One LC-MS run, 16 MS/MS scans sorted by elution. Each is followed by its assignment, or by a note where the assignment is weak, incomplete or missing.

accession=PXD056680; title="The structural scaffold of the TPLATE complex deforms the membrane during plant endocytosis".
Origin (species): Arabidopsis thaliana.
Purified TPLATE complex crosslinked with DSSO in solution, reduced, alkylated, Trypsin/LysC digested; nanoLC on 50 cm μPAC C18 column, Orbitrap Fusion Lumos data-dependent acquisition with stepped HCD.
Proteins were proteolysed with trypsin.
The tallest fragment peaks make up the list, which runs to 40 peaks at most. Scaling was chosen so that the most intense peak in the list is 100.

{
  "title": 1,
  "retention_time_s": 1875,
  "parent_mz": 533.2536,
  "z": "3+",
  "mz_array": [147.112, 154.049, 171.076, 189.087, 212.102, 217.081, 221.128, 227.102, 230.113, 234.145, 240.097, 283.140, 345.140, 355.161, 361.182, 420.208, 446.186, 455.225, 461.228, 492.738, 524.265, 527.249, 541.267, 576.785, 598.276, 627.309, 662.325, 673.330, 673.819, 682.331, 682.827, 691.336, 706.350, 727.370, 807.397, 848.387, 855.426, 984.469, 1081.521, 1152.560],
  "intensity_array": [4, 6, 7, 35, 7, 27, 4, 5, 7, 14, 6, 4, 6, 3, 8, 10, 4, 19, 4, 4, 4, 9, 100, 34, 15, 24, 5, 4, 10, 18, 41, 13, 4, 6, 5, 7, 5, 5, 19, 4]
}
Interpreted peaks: 147.11 y_1+, 234.15 y_2+, 420.21 y_4+, 727.37 y_6+, 855.43 y_7+, 984.47 y_8+, 492.74 y_8++, 1081.52 y_9+, 541.27 y_9++, 1152.56 y_10+, 576.79 y_10++, 627.31 y_11++, 691.34 y_12++, 461.23 y_12+++, 217.08 b_2+, 345.14 b_3+, 446.19 b_4+, 682.33 y_12-H2O++, 682.83 y_12-NH3++, 189.09 a_2+, 527.25 p-H2O+++, 212.10 QT-H2O internal, 227.10 PE internal, 230.11 QT internal, 355.16 PEQ internal, 662.33 PEQH[Carbamidomethyl]I internal
Interpretation: SEQTAPEQH[Carbamidomethyl]IGESK
How sure: leaning, 65%
Other contenders: SEQTAPEQHIGE[Carbamidomethyl]SK (doubtful, 5%)
The site of the modification is ambiguous.

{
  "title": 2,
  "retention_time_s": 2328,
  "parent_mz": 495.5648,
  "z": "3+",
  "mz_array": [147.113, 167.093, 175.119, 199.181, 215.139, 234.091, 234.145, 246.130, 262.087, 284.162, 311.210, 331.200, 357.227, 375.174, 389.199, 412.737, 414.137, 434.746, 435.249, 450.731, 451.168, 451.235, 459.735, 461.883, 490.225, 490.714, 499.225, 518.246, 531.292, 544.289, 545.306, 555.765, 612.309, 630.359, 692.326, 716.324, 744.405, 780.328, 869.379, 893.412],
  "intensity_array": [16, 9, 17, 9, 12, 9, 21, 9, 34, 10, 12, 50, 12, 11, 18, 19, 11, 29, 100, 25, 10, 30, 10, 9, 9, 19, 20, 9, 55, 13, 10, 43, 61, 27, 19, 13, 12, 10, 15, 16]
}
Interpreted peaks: 147.11 y_1+, 234.15 y_2+, 331.20 y_3+, 869.38 y_7+, 499.23 y_8++, 555.77 y_9++, 612.31 y_10++, 692.33 y_11++, 461.88 y_11+++, 262.09 b_2+, 375.17 b_3+, 490.23 y_8-H2O++, 490.71 y_8-NH3++, 234.09 a_2+
Interpretation: TC[Carbamidomethyl]LLQNDH[Carbamidomethyl]DPSK
How sure: tentative, 60%
Other contenders: TC[Carbamidomethyl]LLQND[Carbamidomethyl]HDPSK (doubtful, 10%); TC[Carbamidomethyl]LLQNDHD[Carbamidomethyl]PSK (doubtful, 5%)
The site of the modification is ambiguous.

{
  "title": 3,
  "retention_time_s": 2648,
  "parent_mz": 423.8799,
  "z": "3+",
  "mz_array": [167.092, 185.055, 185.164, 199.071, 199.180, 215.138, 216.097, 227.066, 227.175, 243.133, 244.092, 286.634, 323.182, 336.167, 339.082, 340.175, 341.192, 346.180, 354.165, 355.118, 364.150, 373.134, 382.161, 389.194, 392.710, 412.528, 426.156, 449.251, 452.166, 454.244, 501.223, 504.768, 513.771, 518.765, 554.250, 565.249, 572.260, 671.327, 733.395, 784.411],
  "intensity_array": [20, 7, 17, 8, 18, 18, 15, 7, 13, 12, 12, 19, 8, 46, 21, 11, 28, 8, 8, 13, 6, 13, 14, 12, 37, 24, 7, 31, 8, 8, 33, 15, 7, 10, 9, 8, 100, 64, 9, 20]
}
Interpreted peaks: 341.19 y_2+, 501.22 y_3+, 572.26 y_4+, 286.63 y_4++, 671.33 y_5+, 336.17 y_5++, 784.41 y_6+, 392.71 y_6++, 449.25 y_7++, 513.77 y_8++, 244.09 b_2+, 373.13 b_3+, 323.18 y_2-H2O+, 554.25 y_4-H2O+, 504.77 y_8-H2O++, 227.07 b_2-NH3+, 216.10 a_2+, 199.18 LL-CO internal, 215.14 EL-CO internal, 227.18 LL internal, 243.13 EL internal, 355.12 C[Carbamidomethyl]H[Carbamidomethyl] internal, 426.16 AC[Carbamidomethyl]H[Carbamidomethyl] internal
Interpretation: NEELLVAC[Carbamidomethyl]H[Carbamidomethyl]K
How sure: leaning, 75%
Other contenders: none

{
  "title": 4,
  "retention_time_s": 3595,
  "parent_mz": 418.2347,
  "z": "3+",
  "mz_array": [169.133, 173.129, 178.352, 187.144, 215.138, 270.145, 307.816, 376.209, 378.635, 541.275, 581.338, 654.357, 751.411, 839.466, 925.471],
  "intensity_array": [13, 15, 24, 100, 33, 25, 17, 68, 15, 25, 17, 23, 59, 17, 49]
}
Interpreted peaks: 541.28 y_4+, 654.36 y_5+, 751.41 y_6+, 376.21 y_6++, 925.47 y_8+, 215.14 b_2+, 581.34 b_6-H2O+, 187.14 a_2+
Interpretation: LTISSPLEAH[Carbamidomethyl]K
How sure: tentative, 60%
Other contenders: LTISSPLE[Carbamidomethyl]AHK (doubtful, 15%)
The site of the modification is ambiguous.

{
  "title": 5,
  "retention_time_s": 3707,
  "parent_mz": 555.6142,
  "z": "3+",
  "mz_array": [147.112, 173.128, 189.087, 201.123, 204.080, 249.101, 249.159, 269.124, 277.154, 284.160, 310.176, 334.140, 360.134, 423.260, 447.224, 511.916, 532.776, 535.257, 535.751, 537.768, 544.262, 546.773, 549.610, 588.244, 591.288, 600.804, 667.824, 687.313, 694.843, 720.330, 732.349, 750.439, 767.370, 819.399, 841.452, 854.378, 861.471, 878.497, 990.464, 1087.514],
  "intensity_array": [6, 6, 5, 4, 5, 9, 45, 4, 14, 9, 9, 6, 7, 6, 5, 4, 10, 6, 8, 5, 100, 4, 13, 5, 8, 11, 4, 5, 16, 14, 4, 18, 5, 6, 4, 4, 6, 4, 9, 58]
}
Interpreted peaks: 147.11 y_1+, 591.29 y_4+, 720.33 y_5+, 819.40 y_6+, 990.46 y_8+, 1087.51 y_9+, 544.26 y_9++, 600.80 y_10++, 694.84 y_12++, 277.15 b_2+, 535.26 y_9-H2O++, 535.75 y_9-NH3++, 767.37 y_13-H2O++, 447.22 b_4-H2O+, 249.16 a_2+, 549.61 p-H2O+++, 173.13 SI-CO internal, 189.09 TS internal, 201.12 SI internal, 269.12 PGN internal
Interpretation: LYTSIPGNVEYH[Carbamidomethyl]SK
How sure: leaning, 70%
Other contenders: none

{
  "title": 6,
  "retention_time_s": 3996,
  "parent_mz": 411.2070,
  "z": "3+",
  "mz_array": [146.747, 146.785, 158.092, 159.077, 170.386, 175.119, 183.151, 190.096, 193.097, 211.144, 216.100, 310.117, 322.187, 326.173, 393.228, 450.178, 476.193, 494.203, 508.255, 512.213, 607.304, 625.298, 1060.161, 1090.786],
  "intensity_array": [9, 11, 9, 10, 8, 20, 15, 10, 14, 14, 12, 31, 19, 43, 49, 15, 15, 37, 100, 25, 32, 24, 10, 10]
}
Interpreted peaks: 175.12 y_1+, 322.19 y_2+, 393.23 y_3+, 508.26 y_4+, 310.12 b_2+, 512.21 b_4+, 625.30 b_5+, 158.09 y_1-NH3+, 494.20 b_4-H2O+
Interpretation: [Carbamidomethyl]-DHTTLVDAFR
How sure: tentative, 45%
Other contenders: DH[Carbamidomethyl]TTLVDAFR (doubtful, 25%)
The site of the modification is ambiguous.

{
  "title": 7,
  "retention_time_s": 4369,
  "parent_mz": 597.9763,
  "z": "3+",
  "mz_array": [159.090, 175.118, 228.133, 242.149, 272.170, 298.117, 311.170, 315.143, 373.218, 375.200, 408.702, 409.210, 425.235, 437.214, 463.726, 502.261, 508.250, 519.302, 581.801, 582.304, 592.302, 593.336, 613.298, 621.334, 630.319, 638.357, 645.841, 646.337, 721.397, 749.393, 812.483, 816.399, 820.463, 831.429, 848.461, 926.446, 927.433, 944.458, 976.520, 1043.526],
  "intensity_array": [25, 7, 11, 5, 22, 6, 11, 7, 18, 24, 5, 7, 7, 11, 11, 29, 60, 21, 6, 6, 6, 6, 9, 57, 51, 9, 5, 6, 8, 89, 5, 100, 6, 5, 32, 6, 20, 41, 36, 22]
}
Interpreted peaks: 175.12 y_1+, 272.17 y_2+, 373.22 y_3+, 502.26 y_4+, 630.32 y_5+, 816.40 y_6+, 408.70 y_6++, 944.46 y_7+, 1043.53 y_8+, 437.21 b_3+, 508.25 b_4+, 621.33 b_5+, 311.17 b_5++, 749.39 b_6+, 375.20 b_6++, 848.46 b_7+, 976.52 b_8+, 581.80 b_9++, 613.30 y_5-NH3+, 926.45 y_7-H2O+, 927.43 y_7-NH3+, 463.73 y_7-H2O++, 831.43 b_7-NH3+, 593.34 a_5+, 721.40 a_6+, 820.46 a_7+, 592.30 p-NH3+++, 228.13 QV internal, 242.15 LQ internal, 315.14 QW internal, 159.09 imm(W), 582.30 b_9++ 13C
Interpretation: H[Carbamidomethyl]EIALQVQWQETPR
How sure: tentative, 45%
Other contenders: [Carbamidomethyl]-HEIALQVQWQETPR (doubtful, 15%); HE[Carbamidomethyl]IALQVQWQETPR (doubtful, 10%)
The site of the modification is ambiguous.

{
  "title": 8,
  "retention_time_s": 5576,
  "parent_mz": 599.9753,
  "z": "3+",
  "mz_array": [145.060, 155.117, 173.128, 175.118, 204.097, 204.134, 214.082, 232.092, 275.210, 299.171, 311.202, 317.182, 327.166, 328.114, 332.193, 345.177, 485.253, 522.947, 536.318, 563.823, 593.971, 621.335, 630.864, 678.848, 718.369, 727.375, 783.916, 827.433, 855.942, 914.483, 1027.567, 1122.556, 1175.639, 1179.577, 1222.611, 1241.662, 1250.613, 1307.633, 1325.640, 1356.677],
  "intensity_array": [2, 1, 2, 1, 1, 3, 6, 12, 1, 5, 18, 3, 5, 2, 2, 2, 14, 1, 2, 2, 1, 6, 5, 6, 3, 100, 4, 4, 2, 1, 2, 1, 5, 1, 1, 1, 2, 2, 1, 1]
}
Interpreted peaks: 204.13 y_1+, 1325.64 y_9+, 727.38 y_10++, 783.92 y_11++, 522.95 y_11+++, 827.43 y_12++, 855.94 y_13++, 145.06 b_2+, 232.09 b_3+, 345.18 b_4+, 1307.63 y_9-H2O+, 718.37 y_10-H2O++, 214.08 b_3-H2O+, 327.17 b_4-H2O+, 204.10 a_3+, 317.18 a_4+, 593.97 p-H2O+++
Interpretation: SGSLKLYYREYFSK[Carbamidomethyl]
How sure: doubtful, 20%
Other contenders: SGSLKLYYRE[Carbamidomethyl]YFSK (doubtful, 15%)
The site of the modification is ambiguous.

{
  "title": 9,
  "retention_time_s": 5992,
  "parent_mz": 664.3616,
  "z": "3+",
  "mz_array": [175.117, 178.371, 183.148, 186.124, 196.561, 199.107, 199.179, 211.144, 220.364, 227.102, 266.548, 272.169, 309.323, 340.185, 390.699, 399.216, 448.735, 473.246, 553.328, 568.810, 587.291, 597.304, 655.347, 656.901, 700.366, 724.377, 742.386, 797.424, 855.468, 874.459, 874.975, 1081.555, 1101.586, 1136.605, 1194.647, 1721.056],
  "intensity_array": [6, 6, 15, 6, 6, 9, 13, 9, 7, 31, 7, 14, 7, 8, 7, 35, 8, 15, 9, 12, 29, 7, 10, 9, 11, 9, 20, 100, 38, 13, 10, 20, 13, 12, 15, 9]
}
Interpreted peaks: 175.12 y_1+, 473.25 y_5+, 587.29 y_6+, 700.37 y_7+, 797.42 y_8+, 399.22 y_8++, 1136.61 y_11+, 568.81 y_11++, 874.98 y_15++, 742.39 b_5+, 855.47 b_6+, 1081.56 b_8+, 1194.65 b_9+, 390.70 y_8-NH3++, 597.30 b_4-NH3+, 724.38 b_5-H2O+, 183.15 IP-CO internal, 199.11 PE-CO internal, 211.14 IP internal, 227.10 PE internal, 340.19 IPE internal
Interpretation: ELK[Carbamidomethyl]WQIPEIPLNGSPGR
How sure: doubtful, 35%
Other contenders: [Carbamidomethyl]-ELKWQIPEIPLNGSPGR (doubtful, 25%); E[Carbamidomethyl]LKWQIPEIPLNGSPGR (doubtful, 10%)
The site of the modification is ambiguous.

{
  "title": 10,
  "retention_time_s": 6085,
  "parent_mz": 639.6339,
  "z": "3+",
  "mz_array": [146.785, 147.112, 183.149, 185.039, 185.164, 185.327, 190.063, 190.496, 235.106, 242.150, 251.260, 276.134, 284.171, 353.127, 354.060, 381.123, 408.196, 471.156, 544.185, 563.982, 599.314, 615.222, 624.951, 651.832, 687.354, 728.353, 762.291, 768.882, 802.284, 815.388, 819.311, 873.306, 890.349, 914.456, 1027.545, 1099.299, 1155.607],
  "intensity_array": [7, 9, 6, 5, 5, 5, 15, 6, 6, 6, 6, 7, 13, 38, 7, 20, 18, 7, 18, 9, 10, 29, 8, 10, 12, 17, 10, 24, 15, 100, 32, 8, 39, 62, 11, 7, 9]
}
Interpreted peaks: 147.11 y_1+, 284.17 y_2+, 599.31 y_5+, 728.35 y_6+, 815.39 y_7+, 408.20 y_7++, 914.46 y_8+, 1027.55 y_9+, 1155.61 y_11+, 651.83 y_12++, 687.35 y_13++, 768.88 y_14++, 381.12 b_2+, 544.19 b_3+, 615.22 b_4+, 762.29 b_5+, 819.31 b_6+, 890.35 b_7+, 190.06 a_1+, 353.13 a_2+, 235.11 YA internal, 242.15 GAL internal, 276.13 AFG internal
Interpretation: [Carbamidomethyl]-C[Carbamidomethyl]YYAFGALVSEDLSHK
How sure: leaning, 75%
Other contenders: none

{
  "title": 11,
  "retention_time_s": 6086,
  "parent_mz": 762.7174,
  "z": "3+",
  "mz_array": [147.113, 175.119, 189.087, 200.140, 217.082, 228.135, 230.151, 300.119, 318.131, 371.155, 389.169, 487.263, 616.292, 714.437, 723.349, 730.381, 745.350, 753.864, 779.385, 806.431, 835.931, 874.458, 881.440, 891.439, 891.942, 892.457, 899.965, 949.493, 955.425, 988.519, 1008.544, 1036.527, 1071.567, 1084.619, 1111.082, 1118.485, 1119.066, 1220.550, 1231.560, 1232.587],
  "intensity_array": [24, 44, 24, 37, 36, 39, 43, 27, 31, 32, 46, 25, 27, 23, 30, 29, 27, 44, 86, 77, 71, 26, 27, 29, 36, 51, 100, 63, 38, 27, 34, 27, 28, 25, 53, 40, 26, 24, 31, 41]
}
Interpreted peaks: 175.12 y_1+, 487.26 y_4+, 955.43 y_7+, 1118.49 y_8+, 1231.56 y_9+, 779.39 y_12++, 835.93 y_13++, 899.97 y_14++, 949.49 y_15++, 217.08 b_2+, 318.13 b_3+, 389.17 b_4+, 616.29 b_6+, 300.12 b_3-H2O+, 371.16 b_4-H2O+, 891.44 b_15-H2O++, 891.94 b_15-NH3++, 189.09 a_2+, 200.14 VQ-CO internal, 228.14 VQ internal
Interpretation: TDTAVQILNVLYH[Carbamidomethyl]NC[Carbamidomethyl]PSQR
How sure: leaning, 75%
Other contenders: none

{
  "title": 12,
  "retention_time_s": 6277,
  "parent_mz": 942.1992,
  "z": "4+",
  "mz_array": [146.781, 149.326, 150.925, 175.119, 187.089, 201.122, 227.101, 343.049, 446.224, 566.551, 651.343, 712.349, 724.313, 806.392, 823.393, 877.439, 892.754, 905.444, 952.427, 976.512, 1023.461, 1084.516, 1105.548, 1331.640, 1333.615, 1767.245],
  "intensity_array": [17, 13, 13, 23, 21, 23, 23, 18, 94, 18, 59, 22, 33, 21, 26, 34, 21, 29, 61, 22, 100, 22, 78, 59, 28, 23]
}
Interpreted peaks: 446.22 y_4+, 724.31 y_6+, 952.43 y_8+, 1023.46 y_9+, 651.34 b_6+, 877.44 b_8+, 976.51 b_9+, 1105.55 b_10+, 1331.64 b_12+, 1084.52 b_20-H2O++, 201.12 SI internal, 227.10 EP internal
Interpretation: VVVSHEPEVEPEPVASIEEEDLDNVAEVYDPSDK isolated at M+1
How sure: fairly confident, 90%
Other contenders: none
Chemical formula: C163H250N38O64 | Bonds covered: 9 of 33 | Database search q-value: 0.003

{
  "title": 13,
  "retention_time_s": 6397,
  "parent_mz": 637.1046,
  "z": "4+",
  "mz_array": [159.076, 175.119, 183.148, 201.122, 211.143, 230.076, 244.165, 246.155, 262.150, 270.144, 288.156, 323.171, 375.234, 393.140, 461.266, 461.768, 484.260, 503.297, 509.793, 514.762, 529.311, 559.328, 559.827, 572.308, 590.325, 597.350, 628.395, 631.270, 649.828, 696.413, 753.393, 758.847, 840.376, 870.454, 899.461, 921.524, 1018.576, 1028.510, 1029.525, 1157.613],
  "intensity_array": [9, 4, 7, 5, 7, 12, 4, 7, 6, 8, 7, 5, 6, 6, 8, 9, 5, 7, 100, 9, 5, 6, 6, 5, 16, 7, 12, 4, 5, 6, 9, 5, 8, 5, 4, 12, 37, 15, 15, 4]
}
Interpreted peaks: 175.12 y_1+, 484.26 y_4+, 597.35 y_5+, 696.41 y_6+, 921.52 y_8+, 461.27 y_8++, 1018.58 y_9+, 509.79 y_9++, 559.33 y_10++, 159.08 b_2+, 529.31 b_5+, 1028.51 b_9+, 514.76 b_9++, 649.83 b_12-NH3++, 244.17 a_3+, 183.15 PL-CO internal, 201.12 LS internal, 211.14 PL internal, 270.14 LSS-H2O internal, 288.16 LSS internal, 323.17 PPQ internal, 461.77 y_8++ 13C, 559.83 y_10++ 13C
Interpretation: SALTRPLC[Carbamidomethyl]ELSSLVPPQVLATHR
How sure: confident, 99%
Other contenders: none
Chemical formula: C111H189N33O33S | Bonds covered: 10 of 22 | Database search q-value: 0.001

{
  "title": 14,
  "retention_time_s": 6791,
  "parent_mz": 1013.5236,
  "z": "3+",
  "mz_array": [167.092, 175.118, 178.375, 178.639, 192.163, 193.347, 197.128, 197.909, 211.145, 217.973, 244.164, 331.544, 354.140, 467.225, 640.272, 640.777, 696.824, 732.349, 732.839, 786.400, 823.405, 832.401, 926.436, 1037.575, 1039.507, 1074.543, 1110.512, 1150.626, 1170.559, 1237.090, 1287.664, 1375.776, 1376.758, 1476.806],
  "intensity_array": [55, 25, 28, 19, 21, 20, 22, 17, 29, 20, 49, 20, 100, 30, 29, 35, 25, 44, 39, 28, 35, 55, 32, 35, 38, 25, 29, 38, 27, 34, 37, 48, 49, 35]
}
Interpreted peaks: 244.16 y_2+, 1037.58 y_9+, 1375.78 y_12+, 1476.81 y_13+, 354.14 b_3+, 467.23 b_4+, 640.27 b_11++, 696.82 b_12++, 732.35 b_13++, 832.40 b_15++, 823.41 b_15-H2O++, 1287.66 b_23-NH3++, 197.13 PV internal, 211.15 PL internal, 640.78 b_11++ 13C
Interpretation: SEHISSDTEVH[Carbamidomethyl]LAVTPLQPVVFFGFPK
How sure: doubtful, 30%
Other contenders: SEHISSDTE[Carbamidomethyl]VHLAVTPLQPVVFFGFPK (doubtful, 5%)
The site of the modification is ambiguous.

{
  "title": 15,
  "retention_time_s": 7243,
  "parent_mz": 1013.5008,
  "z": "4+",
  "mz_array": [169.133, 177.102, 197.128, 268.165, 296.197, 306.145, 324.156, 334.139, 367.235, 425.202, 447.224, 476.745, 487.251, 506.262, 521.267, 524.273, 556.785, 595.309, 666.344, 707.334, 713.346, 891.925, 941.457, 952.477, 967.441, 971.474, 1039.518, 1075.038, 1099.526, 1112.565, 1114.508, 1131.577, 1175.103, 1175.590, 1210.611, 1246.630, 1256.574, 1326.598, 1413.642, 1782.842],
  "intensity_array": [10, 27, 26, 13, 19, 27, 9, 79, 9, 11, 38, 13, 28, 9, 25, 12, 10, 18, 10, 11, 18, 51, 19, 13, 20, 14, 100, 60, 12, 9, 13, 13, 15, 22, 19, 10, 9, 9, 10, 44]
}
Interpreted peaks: none
Interpretation: no peptide assigned

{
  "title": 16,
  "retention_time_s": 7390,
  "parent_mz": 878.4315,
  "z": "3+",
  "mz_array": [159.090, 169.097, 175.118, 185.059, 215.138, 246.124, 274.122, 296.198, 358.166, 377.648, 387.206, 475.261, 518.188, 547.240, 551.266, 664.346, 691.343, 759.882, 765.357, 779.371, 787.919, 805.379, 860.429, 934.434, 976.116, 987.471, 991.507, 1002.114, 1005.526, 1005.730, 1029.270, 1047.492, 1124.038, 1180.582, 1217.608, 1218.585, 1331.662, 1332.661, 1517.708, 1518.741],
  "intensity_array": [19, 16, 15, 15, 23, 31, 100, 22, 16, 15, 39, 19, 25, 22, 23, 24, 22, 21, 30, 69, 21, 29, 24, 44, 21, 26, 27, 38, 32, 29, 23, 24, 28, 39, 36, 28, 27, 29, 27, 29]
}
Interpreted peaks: 175.12 y_1+, 475.26 y_3+, 691.34 y_5+, 805.38 y_6+, 934.43 y_7+, 1047.49 y_8+, 1217.61 y_10+, 1331.66 y_11+, 1517.71 y_12+, 987.47 y_16++, 1124.04 y_18++, 1180.58 y_19++, 274.12 b_2+, 387.21 b_3+, 547.24 b_4+, 246.12 a_2+, 518.19 C[Carbamidomethyl]LDE internal, 159.09 imm(W), 1332.66 y_11+ 13C
Interpretation: IC[Carbamidomethyl]LC[Carbamidomethyl]LDEIVWNGLLENTDKD[Carbamidomethyl]R
How sure: tentative, 40%
Other contenders: IC[Carbamidomethyl]LC[Carbamidomethyl]LDEIVWNGLLENTDK[Carbamidomethyl]DR (doubtful, 35%)
The site of the modification is ambiguous.